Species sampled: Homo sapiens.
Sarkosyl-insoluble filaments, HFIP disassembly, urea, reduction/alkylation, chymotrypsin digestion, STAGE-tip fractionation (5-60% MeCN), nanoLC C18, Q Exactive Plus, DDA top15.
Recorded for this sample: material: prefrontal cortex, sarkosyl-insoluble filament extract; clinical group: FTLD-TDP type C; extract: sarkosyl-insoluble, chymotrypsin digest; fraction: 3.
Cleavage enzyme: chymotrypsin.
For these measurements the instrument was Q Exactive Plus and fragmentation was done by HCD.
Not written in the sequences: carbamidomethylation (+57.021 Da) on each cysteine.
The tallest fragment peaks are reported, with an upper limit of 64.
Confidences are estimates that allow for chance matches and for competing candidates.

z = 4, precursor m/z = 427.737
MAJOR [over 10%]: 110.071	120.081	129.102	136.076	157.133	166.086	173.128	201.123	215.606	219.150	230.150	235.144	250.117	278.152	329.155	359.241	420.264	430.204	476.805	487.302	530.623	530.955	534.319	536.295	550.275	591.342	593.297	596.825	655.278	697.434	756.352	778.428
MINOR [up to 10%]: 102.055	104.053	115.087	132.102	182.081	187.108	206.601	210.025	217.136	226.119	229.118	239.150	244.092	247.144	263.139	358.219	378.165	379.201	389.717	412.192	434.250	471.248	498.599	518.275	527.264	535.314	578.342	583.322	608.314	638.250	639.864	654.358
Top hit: TGRDPNDVRPIQARL
Assignment confidence: confident, 99%
Molecular formula: C71H122N26O23 | Share of listed intensity explained: 31% | Bond coverage: 9 of 14 | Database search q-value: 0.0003 | Protein match: Pinin (PNN, Q9H307) | Location: 30-44 | Taxon: Homo sapiens | Order not shown by the fragments: G2-D4, V8-R9, P10-I11, A13-R14
Peak assignments: 132.102 -> y1, 206.601 -> b4-H2O^2, 215.606 -> b4^2, 329.155 -> int(GRD), 359.241 -> y3, 412.192 -> b4-H2O, 430.204 -> b4, 476.805 -> y8^2, 487.302 -> y4, 534.319 -> y9^2, 536.295 -> y14^3, 591.342 -> y10^2, 639.864 -> y11^2, 697.434 -> y6